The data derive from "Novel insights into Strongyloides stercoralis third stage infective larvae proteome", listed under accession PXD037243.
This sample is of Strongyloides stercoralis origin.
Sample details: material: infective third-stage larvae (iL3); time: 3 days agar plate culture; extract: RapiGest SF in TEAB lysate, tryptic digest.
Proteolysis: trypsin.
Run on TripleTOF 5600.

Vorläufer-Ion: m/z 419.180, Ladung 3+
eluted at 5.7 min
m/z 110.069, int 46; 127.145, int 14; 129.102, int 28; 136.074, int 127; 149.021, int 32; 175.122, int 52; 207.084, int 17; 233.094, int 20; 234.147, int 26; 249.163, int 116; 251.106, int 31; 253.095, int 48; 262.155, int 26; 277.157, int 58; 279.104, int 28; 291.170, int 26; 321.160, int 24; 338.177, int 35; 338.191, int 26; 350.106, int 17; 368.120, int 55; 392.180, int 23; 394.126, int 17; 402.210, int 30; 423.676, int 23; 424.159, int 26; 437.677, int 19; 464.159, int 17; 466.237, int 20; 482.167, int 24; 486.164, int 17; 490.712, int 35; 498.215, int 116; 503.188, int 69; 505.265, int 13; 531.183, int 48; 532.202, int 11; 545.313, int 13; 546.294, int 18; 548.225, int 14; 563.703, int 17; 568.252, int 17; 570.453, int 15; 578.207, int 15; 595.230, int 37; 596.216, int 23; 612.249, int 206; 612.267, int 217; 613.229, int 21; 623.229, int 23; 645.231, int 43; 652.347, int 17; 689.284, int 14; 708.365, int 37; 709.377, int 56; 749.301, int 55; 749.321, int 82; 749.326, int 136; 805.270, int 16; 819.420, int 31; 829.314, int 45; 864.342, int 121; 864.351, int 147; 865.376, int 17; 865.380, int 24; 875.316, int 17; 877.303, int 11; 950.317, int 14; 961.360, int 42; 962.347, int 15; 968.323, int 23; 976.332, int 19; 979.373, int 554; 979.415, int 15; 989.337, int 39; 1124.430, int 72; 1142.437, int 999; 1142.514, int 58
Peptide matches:
  IYDDHNC[Carbamidomethyl]YR, probability 99%
PTMs: carbamidomethylation on C7; Molecular formula: C53H74N16O18S; Share of listed intensity explained: 63%; Bond coverage: 8 of 8; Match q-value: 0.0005; From protein: SCP domain-containing protein (A0A0K0E5N2); Location: 31-39; Organism: Strongyloides stercoralis; Neutral mass: 1254.518 Da
Matched peaks: 110.069 immonium H; 136.074 immonium Y; 175.122 y1; 249.163 a2; 253.095 DH internal; 277.157 b2; 321.160 y2-17; 338.177 y2; 368.120 DDH internal; 392.180 b3; 394.126 YDD internal; 423.676 y6-18^2; 424.159 y6-17^2; 482.167 DDHN internal; 498.215 y3; 531.183 YDDH internal; 532.202 b8-18^2; 595.230 y4-17; 612.249 y4; 749.321 y5; 864.342 y6; 961.360 y7-18; 962.347 y7-17; 979.373 y7; 1124.430 y8-18; 1142.437 y8